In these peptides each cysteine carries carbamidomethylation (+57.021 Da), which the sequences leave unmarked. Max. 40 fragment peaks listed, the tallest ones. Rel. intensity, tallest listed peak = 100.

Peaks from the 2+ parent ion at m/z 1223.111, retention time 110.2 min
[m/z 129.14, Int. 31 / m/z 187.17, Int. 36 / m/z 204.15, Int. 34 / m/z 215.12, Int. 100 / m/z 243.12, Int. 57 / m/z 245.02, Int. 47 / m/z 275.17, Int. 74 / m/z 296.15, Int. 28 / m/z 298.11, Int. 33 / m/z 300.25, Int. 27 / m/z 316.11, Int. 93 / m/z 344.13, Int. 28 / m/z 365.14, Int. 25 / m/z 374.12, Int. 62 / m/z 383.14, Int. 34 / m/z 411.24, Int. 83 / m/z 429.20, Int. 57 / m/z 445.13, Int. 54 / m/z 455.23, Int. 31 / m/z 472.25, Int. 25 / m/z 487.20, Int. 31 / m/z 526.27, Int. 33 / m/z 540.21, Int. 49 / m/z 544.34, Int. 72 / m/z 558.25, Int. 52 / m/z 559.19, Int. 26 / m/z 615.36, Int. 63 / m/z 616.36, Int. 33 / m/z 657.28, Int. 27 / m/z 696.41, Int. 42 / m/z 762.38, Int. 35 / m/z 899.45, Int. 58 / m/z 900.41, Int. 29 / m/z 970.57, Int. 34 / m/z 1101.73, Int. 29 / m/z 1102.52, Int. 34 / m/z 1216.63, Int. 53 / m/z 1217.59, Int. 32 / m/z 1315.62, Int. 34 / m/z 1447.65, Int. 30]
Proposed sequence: EIADEVGATLMVDMAHFAGLVAGK
ID confidence: confident, 99%
Lower-ranked matches: none in contention
Calculated mass: 2444.2080 Da; Share of listed intensity explained: 75%; Residues the ladder does not order: E1-I2, A3-D4, G7-M11, G23-K24
Matched peaks:
- y2 +GK, 204.15
- y3 +A, 275.17
- y4 +V, 374.12
- y5 +L, 487.20
- y6 +G, 544.34
- y7 +A, 615.36
- y8 +F, 762.38
- y9 +H, 899.45
- y10 +A, 970.57
- y11 +M, 1101.73
- y12 +D, 1216.63
- y13 +V, 1315.62
- b2 +EI, 243.12
- b4 +AD, 429.20
- b5 +E, 558.25
- b6 +V, 657.28
- y1-H2O, 129.14
- y6-H2O, 526.27
- b3-H2O, 296.15
- b4-H2O, 411.24
- b5-H2O, 540.21
- b7-H2O, 696.41
- a2, 215.12
- a14, 1447.65
- a11 or y22^2, 1102.52
- b5 isotope, 559.19
- y7 isotope, 616.36
- y9 isotope, 900.41
- y12 isotope, 1217.59

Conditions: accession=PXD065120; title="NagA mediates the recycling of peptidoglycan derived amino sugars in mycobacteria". Source organism: Mycolicibacterium smegmatis. Experimental condition: material: whole cells; medium: Middlebrook 7H9; time: mid-exponential phase (OD600 0.8); genotype: nagA deletion mutant. Digested with trypsin. Source instrument: Orbitrap Fusion. Fragment masses are of low resolution, good to about 0.5 m/z.